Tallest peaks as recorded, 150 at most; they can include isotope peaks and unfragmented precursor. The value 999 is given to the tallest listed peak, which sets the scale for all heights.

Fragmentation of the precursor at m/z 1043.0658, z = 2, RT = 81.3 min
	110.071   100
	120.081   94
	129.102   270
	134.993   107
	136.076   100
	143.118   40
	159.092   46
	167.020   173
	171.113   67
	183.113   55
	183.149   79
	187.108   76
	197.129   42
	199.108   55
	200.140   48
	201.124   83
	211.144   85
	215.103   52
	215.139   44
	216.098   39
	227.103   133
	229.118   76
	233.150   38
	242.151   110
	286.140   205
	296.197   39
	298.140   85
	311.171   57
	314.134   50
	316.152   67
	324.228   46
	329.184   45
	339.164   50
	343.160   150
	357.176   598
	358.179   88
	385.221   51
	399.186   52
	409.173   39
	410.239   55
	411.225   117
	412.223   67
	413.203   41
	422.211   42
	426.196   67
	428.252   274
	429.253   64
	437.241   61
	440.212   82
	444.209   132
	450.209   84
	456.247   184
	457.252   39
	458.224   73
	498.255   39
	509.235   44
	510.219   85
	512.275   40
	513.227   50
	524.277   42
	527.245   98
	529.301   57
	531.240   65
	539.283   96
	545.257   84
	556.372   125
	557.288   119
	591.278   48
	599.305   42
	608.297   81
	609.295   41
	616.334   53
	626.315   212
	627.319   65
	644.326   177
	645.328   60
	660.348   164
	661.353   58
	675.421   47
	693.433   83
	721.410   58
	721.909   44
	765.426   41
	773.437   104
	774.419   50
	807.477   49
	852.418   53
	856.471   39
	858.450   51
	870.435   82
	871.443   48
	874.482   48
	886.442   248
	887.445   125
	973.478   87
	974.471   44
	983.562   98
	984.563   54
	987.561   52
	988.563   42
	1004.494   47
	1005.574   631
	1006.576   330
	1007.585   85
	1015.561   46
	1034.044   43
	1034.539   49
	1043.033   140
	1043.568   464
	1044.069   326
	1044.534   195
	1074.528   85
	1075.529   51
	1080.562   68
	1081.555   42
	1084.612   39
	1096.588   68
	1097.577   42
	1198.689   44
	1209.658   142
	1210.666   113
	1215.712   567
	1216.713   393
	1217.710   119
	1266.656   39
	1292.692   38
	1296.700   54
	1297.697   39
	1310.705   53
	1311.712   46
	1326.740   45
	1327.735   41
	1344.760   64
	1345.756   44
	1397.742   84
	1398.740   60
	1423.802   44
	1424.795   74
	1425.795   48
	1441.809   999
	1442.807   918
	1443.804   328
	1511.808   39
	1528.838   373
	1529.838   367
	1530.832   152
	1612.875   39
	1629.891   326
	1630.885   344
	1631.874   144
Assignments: y2 +TL = 233.150; y5 +PLL = 556.372; y6 +H = 693.433; y7 +N = 807.477; y9 +PT = 1005.574; y11 +PL = 1215.712; y12 +E = 1344.760; y13 +P = 1441.809; y13(2+) = 721.410; y14 +S = 1528.838; y15 +T = 1629.891; b3 +AGL = 242.151; b4 +D = 357.176; b5 +V = 456.247; b6 +T = 557.288; b7 +S = 644.326; b9 +PE = 870.435; b11 +PL = 1080.562; y2-H2O = 215.139; y6-H2O = 675.421; y9-H2O = 987.561; y11-NH3 = 1198.689; y12-H2O = 1326.740; y13-H2O = 1423.802; y13-NH3 = 1424.795; y14-NH3 = 1511.808; y15-NH3 = 1612.875; y16-NH3(2+) = 856.471; b4-H2O = 339.164; b6-H2O = 539.283; b7-H2O = 626.315; b9-H2O = 852.418; a4 = 329.184; a5 = 428.252; a6 = 529.301; a7 = 616.334; GL-CO internal = 143.118; GL internal = 171.113; VT-H2O internal = 183.113; PL-CO internal = 183.149; DV-CO internal = 187.108; PT internal = 199.108; VT internal = 201.124; PL internal = 211.144; DV internal = 215.103; TN internal = 216.098; PE internal = 227.103; LD internal = 229.118; GLD internal = 286.140; DVT-H2O internal = 298.140; SPE internal = 314.134; DVT internal = 316.152; PLL internal = 324.228; PEPL internal = 437.241; PTNH internal = 450.209; PLPTNH internal = 660.348; immonium H = 110.071; b4 M+1 = 358.179; a5 M+1 = 429.253; b5 M+1 = 457.252; b7-H2O M+1 = 627.319; b7 M+1 = 645.328; PLPTNH internal M+1 = 661.353; y13(2+) M+1 = 721.909; b9 M+1 = 871.443; y9-H2O M+1 = 988.563; y9 M+1 = 1006.576; y9 M+2 = 1007.585; y11 M+1 = 1216.713; y11 M+2 = 1217.710; y12-H2O M+1 = 1327.735; y12 M+1 = 1345.756; y13-NH3 M+1 = 1425.795; y13 M+1 = 1442.807; y13 M+2 = 1443.804; y14 M+1 = 1529.838; y14 M+2 = 1530.832; y15 M+1 = 1630.885
What it could be:
1) AGLDVTSPEPLPTNHPLLTL [very strong]
Mods: none
Formula: C94H153N23O30
Mass error: +0.8 ppm
Bond coverage: 12 of 19
Protein: Glyoxylate reductase/hydroxypyruvate reductase (GRHPR, Q9UBQ7)
Position in protein: 266-285
Protein's organism: Homo sapiens

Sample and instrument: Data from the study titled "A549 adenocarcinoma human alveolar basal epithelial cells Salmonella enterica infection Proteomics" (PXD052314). Species in the dataset: Escherichia coli and Homo sapiens. Recorded for this sample: strain: A549; material: cells. The analysis was done without digesting the sample with a protease. Instrument used: Orbitrap Exploris 480. Fragmentation used: HCD.